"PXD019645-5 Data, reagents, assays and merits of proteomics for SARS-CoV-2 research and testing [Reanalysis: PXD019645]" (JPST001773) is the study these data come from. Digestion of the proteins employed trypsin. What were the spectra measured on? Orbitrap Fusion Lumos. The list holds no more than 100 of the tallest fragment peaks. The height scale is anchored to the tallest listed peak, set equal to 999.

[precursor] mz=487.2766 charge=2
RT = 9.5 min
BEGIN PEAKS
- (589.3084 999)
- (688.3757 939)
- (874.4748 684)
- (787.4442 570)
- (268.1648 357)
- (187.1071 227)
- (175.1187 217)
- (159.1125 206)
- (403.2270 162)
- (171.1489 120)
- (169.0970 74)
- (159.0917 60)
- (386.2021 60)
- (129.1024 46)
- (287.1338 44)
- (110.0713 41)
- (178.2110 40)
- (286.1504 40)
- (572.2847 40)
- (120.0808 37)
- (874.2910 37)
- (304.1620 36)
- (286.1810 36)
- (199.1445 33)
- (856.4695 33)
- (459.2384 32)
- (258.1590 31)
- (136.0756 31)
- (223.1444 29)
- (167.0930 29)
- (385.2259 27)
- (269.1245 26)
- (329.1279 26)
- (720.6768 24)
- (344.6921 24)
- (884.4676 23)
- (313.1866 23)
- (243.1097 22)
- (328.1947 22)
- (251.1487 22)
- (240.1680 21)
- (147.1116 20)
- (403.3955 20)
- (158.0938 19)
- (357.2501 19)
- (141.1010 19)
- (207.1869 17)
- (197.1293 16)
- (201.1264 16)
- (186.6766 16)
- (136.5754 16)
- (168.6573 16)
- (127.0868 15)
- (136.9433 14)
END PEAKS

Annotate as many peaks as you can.
* 175.12 = y1 +R
* 304.16 = y2 +E
* 403.23 = y3 +V
* 589.31 = y4 +W
* 688.38 = y5 +V
* 344.69 = y5(2+)
* 787.44 = y6 +V
* 874.47 = y7 +S
* 187.11 = b2 +VS
* 158.09 = y1-17
* 286.15 = y2-18
* 287.13 = y2-17
* 386.20 = y3-17
* 572.28 = y4-17
* 856.47 = y7-18
* 169.10 = b2-18
* 268.16 = b3-18
* 159.11 = a2
* 171.15 = int VV-28
* 199.14 = int VV
* 385.23 = int VVW
* 159.09 = imm(W)

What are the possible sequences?
VSVVWVER [0.99]

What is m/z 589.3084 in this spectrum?
The ion observed at m/z 589.3084 is y4. It represents the last 4 residues (WVER), charge 1+.

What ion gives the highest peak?
m/z 589.3084 corresponds to y4, i.e. the last 4 residues (WVER), charge 1+.